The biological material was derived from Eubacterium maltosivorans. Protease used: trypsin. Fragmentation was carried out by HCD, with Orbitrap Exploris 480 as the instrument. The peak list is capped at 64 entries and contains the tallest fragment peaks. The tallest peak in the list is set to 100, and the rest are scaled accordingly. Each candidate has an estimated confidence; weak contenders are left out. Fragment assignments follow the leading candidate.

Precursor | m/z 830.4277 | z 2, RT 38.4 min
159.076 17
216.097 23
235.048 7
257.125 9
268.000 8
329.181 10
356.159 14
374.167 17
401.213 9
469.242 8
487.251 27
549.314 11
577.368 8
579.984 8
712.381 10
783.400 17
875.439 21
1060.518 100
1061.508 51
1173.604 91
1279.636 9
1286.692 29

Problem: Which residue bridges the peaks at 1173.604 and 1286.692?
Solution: The step is 113.088; leucine or isoleucine (L/I) has residue mass 113.084 and matches it.

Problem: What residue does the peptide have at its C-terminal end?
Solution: Arginine, symbol R.

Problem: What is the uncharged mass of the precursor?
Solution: 1658.841 Da, calculated as (m/z − 1.00728) × 2.

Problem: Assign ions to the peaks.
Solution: 549.314 = y4, 712.381 = y5, 875.439 = y6, 1060.518 = y8, 1173.604 = y9, 1286.692 = y10, 159.076 = b2, 374.167 = b4, 487.251 = b5, 356.159 = b4-H2O, 469.242 = b5-H2O, 216.097 = internal-SQ, 329.181 = internal-SQI

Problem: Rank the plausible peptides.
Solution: SASQIIGQYYNFLR
Chance of being right: 99%
Also possible: none in contention